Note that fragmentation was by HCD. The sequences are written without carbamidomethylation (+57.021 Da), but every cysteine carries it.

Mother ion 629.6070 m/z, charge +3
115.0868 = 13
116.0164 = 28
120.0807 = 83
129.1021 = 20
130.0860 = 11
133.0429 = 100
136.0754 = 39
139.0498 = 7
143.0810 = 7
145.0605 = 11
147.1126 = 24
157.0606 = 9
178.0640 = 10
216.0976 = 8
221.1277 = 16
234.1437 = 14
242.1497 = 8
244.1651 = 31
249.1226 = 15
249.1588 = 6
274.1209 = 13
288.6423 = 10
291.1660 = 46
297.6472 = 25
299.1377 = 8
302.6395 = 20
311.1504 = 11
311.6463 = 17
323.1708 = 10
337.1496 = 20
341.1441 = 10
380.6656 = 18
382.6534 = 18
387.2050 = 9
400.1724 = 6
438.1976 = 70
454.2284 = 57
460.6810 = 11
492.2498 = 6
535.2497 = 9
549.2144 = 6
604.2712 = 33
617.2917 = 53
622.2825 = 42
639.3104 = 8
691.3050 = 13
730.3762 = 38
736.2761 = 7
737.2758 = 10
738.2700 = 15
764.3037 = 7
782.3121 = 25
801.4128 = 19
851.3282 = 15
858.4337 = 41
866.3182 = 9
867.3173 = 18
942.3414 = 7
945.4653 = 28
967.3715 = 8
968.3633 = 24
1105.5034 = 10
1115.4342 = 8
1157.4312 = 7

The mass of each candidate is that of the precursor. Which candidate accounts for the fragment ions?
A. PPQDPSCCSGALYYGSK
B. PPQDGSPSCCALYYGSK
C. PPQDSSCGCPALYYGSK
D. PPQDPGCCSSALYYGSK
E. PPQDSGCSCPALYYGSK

Pick A, PPQDPSCCSGALYYGSK. Matches (b and y ions) = 17 for A, 10 for B, 10 for C, 11 for D and 10 for E.

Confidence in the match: confident
Assignments: y1-H2O 129.1021, y1-NH3 130.0860, immonium C(cam) 133.0429, immonium Y 136.0754, internal-SG 145.0605, y1 147.1126, internal-SGA 216.0976, y2 234.1437, internal-GAL 242.1497, y3 291.1660, b3 323.1708, internal-PQD 341.1441, b4 438.1976, y4 454.2284, b5 535.2497, b6-H2O 604.2712, y5 617.2917, b6 622.2825, y6 730.3762, b7-H2O 764.3037, b7 782.3121, y7 801.4128, y8 858.4337, b8 942.3414, y9 945.4653, y10 1105.5034, b11 1157.4312